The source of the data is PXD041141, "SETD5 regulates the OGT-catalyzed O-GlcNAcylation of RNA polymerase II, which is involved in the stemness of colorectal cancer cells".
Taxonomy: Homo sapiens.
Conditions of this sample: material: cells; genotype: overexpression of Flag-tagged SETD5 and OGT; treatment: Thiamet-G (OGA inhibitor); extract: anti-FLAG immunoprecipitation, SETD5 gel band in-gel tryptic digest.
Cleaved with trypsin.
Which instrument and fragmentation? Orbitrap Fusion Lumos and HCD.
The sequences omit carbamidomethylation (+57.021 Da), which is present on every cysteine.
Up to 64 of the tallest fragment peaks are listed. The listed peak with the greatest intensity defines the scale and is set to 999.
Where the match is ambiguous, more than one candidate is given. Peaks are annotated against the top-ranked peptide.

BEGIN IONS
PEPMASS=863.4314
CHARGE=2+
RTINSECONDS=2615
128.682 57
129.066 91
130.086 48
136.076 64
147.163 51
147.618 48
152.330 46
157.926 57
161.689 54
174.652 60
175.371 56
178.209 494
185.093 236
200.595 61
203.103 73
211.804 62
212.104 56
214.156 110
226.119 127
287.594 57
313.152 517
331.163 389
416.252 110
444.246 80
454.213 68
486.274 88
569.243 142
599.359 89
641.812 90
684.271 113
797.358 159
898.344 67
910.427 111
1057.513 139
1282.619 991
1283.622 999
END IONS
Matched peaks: 454.213 -> y3 +CFK | 569.243 -> y4 +D | 684.271 -> y5 +D | 797.358 -> y6 +L | 910.427 -> y7 +L | 1057.513 -> y8 +F | 1282.619 -> y10 +PQ | 641.812 -> y10(2+) | 203.103 -> b2 +TT | 331.163 -> b3 +Q | 444.246 -> b4 +I | 130.086 -> y1-NH3 | 185.093 -> b2-H2O | 313.152 -> b3-H2O | 416.252 -> a4 | 226.119 -> internal PQ | 486.274 -> internal IPQF | 599.359 -> internal PQFLL | 1283.622 -> y10 iso1
Peptide candidates: {"TTQIPQFLLDDCFK": "almost certain"}
Formula: C78H120N18O24S | Calculated mass: 1724.8444 Da | Error: +2.3 ppm | Intensity explained: 75% | Bond coverage: 9 of 13 | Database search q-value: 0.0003 | Protein match: 3'-5' RNA helicase YTHDC2 (YTHDC2, Q9H6S0) | Residues: 223-236 | Organism: Homo sapiens | Observed mass: 1724.848 Da | Order not shown by the fragments: P5-Q6, C12-K14